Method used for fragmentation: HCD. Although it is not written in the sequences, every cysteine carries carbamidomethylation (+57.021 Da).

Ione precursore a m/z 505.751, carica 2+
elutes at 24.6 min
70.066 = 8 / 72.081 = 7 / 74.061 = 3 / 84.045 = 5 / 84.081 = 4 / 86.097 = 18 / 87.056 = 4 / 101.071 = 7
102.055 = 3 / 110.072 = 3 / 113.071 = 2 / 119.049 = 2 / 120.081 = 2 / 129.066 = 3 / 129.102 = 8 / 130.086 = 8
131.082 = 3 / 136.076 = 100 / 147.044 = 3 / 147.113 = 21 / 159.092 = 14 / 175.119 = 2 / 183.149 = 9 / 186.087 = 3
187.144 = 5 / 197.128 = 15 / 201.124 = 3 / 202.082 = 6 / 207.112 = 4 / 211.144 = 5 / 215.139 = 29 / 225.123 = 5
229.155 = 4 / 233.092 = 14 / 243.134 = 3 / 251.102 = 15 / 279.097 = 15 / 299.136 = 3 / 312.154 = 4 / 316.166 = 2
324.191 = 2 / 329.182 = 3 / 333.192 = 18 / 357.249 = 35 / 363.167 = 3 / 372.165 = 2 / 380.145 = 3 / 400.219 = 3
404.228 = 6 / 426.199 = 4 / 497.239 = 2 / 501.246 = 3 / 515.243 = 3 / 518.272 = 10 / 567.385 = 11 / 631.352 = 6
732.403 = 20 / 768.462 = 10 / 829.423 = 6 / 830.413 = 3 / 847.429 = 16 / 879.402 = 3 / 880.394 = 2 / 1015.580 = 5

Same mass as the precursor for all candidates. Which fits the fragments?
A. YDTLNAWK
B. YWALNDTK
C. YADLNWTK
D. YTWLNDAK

The peptide is YDTLNAWK (A). Matched b and y ions: 9 for A, 2 for B, 2 for C and 2 for D.

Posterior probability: 0.99
Ions assigned: 147.113 is y1 | 333.192 is y2 | 404.228 is y3 | 518.272 is y4 | 631.352 is y5 | 732.403 is y6 | 847.429 is y7 | 279.097 is b2 | 380.145 is b3 | 129.102 is y1-18 | 130.086 is y1-17 | 316.166 is y2-17 | 501.246 is y4-17 | 829.423 is y7-18 | 251.102 is a2 | 497.239 is prec-17^2+ | 186.087 is int. NA | 187.144 is int. TL-28 | 197.128 is int. TL-18 | 215.139 is int. TL | 329.182 is int. TLN | 372.165 is int. NAW | 400.219 is int. TLNA | 74.061 is T immonium | 84.081 is K-17 immonium | 86.097 is L/I immonium | 87.056 is N immonium | 136.076 is Y immonium | 159.092 is W immonium